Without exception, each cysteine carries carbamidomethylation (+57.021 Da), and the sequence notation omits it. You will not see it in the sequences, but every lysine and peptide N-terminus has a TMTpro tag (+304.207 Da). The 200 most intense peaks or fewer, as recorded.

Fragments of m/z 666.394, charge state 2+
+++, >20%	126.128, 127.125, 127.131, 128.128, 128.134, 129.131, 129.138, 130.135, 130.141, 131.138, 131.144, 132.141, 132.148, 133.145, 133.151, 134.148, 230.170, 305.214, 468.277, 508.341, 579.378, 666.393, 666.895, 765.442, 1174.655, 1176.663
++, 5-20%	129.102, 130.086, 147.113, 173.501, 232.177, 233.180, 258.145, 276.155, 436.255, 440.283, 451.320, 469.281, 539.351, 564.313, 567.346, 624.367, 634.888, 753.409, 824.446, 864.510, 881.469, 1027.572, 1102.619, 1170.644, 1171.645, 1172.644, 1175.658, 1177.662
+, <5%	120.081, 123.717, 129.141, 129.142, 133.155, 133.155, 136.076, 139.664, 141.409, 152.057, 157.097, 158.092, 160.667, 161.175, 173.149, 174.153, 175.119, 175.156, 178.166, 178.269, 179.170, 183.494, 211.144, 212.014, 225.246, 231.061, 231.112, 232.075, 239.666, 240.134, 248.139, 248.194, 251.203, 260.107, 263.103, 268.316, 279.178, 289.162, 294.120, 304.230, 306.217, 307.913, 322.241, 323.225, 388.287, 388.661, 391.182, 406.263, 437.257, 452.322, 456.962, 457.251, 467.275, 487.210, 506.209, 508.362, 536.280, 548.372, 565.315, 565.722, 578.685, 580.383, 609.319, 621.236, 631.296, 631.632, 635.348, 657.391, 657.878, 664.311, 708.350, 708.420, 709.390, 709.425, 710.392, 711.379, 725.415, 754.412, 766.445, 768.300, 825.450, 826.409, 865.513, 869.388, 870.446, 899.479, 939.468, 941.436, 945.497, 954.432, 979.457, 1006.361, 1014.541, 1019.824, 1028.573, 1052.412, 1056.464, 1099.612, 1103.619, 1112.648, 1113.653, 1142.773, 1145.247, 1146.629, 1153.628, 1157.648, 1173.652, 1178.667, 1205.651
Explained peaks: reporter ion (130.135) | reporter ion (130.141) | reporter ion (128.128) | reporter ion (134.148) | reporter ion (127.131) | reporter ion (129.131) | reporter ion (132.141) | reporter ion (129.138) | reporter ion (133.151) | reporter ion (128.134) | parent^2+ (666.393) | reporter ion (131.144) | reporter ion (126.128) | reporter ion (132.148) | reporter ion (133.145) | reporter ion (127.125) | b1 (468.277) | reporter ion (131.138) | tag ion (305.214) | y3 (579.378) | y5 (765.442) | parent^2+ isotope (666.895) | y2 (508.341) | a1 (440.283) | b4 (753.409) | b2 (567.346) | y1 (451.320) | y6 (864.510) | b3 (624.367) | internal-VG-CO (129.102) | b5 (824.446) | a2 (539.351) | b1 isotope (469.281) | b6 (881.469) | y5 isotope (766.445) | y4 (708.420) | b5 isotope (825.450) | a4 (725.415) | y3 isotope (580.383) | b4 isotope (754.412) | reporter ion (133.155) | y6 isotope (865.513) | Y immonium (136.076) | y4 isotope (709.425) | tag ion isotope (306.217) | reporter ion (129.141) | internal-VG (157.097) | parent-H2O^2+ (657.391) | reporter ion (133.155) | y1 isotope (452.322) | reporter ion (129.142) | parent-NH3^2+ (657.878)
Ranking:
- YVGEAGK	almost certain, 99%
Modified residues: only the fixed ones | Explained intensity: 79% | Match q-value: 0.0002 | Protein match: Protein TANC2 (Tanc2, F1LTE0) | Protein positions: 197-203 | Species: Rattus norvegicus | Neutral mass: 1330.773 Da

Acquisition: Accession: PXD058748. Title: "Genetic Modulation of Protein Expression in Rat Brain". Source species: Rattus norvegicus. Proteins were subjected to digestion with trypsin. How were the spectra acquired? On Orbitrap Fusion, using HCD.